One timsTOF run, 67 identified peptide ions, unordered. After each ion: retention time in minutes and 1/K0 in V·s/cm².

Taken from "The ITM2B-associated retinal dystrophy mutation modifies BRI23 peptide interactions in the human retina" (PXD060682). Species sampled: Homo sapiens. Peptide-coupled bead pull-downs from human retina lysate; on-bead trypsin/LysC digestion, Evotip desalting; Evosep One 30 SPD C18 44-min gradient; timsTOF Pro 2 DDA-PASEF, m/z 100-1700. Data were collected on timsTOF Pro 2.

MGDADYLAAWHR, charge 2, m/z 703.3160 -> 1/K0 1.030, RT 28.1 min
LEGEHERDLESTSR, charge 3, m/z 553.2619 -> 1/K0 0.812, RT 7.5 min
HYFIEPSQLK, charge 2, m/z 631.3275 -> 1/K0 0.980, RT 22.2 min
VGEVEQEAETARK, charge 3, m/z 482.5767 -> 1/K0 0.782, RT 9.0 min
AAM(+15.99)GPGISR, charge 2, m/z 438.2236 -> 1/K0 0.780, RT 10.4 min
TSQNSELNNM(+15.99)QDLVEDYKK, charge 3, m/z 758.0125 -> 1/K0 0.941, RT 31.6 min
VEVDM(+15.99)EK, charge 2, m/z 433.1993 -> 1/K0 0.771, RT 10.2 min
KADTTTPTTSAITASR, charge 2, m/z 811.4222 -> 1/K0 1.063, RT 10.9 min
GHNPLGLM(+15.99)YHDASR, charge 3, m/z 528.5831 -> 1/K0 0.847, RT 19.9 min
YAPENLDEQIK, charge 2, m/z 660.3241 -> 1/K0 0.972, RT 18.8 min
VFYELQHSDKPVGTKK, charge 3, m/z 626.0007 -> 1/K0 0.896, RT 12.8 min
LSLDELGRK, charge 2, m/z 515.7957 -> 1/K0 0.869, RT 20.5 min
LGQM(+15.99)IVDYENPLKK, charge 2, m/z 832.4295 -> 1/K0 1.137, RT 28.7 min
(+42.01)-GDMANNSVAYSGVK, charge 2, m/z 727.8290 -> 1/K0 1.003, RT 20.0 min
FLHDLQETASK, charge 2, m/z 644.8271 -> 1/K0 0.975, RT 14.7 min
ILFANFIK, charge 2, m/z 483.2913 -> 1/K0 0.842, RT 38.1 min
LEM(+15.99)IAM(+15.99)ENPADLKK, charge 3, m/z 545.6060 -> 1/K0 0.830, RT 28.1 min
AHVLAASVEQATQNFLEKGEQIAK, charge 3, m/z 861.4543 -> 1/K0 1.144, RT 38.2 min
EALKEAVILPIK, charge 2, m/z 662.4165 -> 1/K0 0.991, RT 29.6 min
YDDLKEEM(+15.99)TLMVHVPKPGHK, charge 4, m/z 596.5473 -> 1/K0 0.881, RT 30.0 min
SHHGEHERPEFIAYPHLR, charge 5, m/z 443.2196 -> 1/K0 0.802, RT 16.5 min
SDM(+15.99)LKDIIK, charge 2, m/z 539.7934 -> 1/K0 0.891, RT 25.8 min
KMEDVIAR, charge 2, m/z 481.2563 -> 1/K0 0.824, RT 10.6 min
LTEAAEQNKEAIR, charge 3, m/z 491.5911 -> 1/K0 0.800, RT 8.3 min
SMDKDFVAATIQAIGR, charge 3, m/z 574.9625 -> 1/K0 0.885, RT 37.6 min
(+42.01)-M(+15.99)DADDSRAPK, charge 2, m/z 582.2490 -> 1/K0 0.918, RT 9.2 min
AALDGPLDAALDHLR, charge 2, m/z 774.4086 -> 1/K0 1.113, RT 37.5 min
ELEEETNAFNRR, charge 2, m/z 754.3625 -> 1/K0 1.046, RT 14.1 min
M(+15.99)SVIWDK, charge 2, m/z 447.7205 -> 1/K0 0.776, RT 17.6 min
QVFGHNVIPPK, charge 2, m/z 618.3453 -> 1/K0 0.980, RT 16.9 min
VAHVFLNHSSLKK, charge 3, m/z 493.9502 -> 1/K0 0.780, RT 10.4 min
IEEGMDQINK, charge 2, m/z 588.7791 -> 1/K0 0.884, RT 12.5 min
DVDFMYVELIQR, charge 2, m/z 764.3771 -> 1/K0 1.080, RT 41.7 min
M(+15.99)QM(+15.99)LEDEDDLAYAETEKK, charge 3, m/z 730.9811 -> 1/K0 0.985, RT 26.6 min
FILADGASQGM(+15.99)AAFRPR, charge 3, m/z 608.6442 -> 1/K0 0.901, RT 33.4 min
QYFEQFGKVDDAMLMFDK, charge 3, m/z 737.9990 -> 1/K0 0.992, RT 39.0 min
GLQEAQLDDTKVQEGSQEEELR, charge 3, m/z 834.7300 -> 1/K0 1.058, RT 19.7 min
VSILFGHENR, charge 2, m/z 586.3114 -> 1/K0 0.940, RT 20.2 min
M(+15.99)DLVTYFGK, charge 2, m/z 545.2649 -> 1/K0 0.873, RT 34.1 min
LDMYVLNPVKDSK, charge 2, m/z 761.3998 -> 1/K0 1.102, RT 28.8 min
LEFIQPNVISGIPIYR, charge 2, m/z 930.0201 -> 1/K0 1.148, RT 41.7 min
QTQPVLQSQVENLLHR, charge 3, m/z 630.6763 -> 1/K0 0.914, RT 34.1 min
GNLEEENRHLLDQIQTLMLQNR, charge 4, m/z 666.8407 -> 1/K0 0.900, RT 42.0 min
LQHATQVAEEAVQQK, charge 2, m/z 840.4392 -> 1/K0 1.112, RT 13.8 min
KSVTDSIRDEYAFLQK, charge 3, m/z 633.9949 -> 1/K0 0.896, RT 30.1 min
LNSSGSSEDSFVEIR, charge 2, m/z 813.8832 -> 1/K0 1.067, RT 23.2 min
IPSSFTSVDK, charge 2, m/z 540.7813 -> 1/K0 0.858, RT 27.2 min
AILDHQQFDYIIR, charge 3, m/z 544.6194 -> 1/K0 0.834, RT 31.7 min
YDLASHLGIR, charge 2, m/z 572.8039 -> 1/K0 0.921, RT 25.3 min
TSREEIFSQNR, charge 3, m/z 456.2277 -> 1/K0 0.777, RT 11.8 min
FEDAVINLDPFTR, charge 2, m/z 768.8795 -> 1/K0 1.041, RT 39.8 min
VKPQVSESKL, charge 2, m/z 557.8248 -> 1/K0 0.890, RT 10.1 min
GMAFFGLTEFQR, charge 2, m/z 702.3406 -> 1/K0 1.010, RT 40.5 min
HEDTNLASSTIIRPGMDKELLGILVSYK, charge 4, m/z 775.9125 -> 1/K0 1.066, RT 41.5 min
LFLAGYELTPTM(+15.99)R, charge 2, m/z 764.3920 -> 1/K0 1.059, RT 38.0 min
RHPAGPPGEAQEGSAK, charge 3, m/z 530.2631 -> 1/K0 0.762, RT 5.2 min
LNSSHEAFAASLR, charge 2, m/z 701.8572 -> 1/K0 1.010, RT 16.6 min
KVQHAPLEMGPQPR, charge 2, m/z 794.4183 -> 1/K0 1.044, RT 11.9 min
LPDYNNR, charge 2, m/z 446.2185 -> 1/K0 0.793, RT 10.1 min
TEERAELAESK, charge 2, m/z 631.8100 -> 1/K0 0.912, RT 6.7 min
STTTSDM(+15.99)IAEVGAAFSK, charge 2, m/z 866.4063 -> 1/K0 1.086, RT 39.5 min
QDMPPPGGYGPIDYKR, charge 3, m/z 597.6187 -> 1/K0 0.944, RT 20.9 min
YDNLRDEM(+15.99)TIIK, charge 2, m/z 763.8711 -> 1/K0 1.062, RT 25.8 min
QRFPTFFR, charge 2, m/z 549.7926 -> 1/K0 0.892, RT 27.2 min
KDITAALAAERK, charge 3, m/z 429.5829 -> 1/K0 0.778, RT 13.3 min
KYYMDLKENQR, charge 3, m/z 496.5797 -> 1/K0 0.798, RT 12.2 min
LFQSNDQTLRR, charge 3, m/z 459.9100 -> 1/K0 0.764, RT 12.3 min